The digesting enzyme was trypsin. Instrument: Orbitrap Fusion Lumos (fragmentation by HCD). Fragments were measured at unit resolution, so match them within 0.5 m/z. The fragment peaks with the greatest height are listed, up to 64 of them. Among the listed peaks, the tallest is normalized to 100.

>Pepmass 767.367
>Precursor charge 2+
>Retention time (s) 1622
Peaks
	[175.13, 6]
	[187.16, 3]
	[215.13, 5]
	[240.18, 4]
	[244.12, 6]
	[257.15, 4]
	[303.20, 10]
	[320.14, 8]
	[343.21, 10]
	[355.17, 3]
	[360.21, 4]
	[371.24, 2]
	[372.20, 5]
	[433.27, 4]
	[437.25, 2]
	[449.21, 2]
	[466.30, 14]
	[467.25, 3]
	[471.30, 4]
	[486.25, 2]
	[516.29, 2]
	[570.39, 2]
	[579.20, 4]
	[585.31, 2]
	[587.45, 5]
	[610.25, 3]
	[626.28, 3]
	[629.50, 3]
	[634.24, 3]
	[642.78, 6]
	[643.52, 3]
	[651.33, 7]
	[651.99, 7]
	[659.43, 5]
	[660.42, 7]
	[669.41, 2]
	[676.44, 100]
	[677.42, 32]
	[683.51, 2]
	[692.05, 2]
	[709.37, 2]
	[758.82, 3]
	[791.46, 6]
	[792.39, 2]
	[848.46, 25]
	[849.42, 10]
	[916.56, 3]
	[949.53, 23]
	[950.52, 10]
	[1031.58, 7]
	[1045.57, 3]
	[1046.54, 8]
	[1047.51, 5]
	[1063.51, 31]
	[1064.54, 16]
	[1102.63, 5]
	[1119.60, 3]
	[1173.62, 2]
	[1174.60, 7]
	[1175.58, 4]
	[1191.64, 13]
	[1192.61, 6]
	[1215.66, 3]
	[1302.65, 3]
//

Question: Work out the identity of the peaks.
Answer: 175.13: y1, 187.16: a2, 215.13: b2, 303.20: y2, 343.21: b3, 449.21: y3-NH3, 466.30: y3, 467.25: y3 iso1, 471.30: b4, 585.31: b5, 659.43: y5-NH3, 660.42: y11^2, 676.44: y5, 677.42: y5 iso1, 791.46: y6, 792.39: y6 iso1, 949.53: y8, 950.52: y8 iso1, 1045.57: y9-H2O, 1046.54: y9-NH3, 1047.51: y9-NH3 iso1, 1063.51: y9, 1064.54: y9 iso1, 1173.62: y10-H2O, 1174.60: y10-NH3, 1175.58: y10-NH3 iso1, 1191.64: y10, 1192.61: y10 iso1, 1302.65: y11-NH3

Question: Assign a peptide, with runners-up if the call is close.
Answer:
1. VDQQNASDPLYQR: 0.99

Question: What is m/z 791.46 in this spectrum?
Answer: m/z 791.46 is y6: the last 6 residues (DPLYQR), charge 1+.

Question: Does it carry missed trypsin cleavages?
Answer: There are none.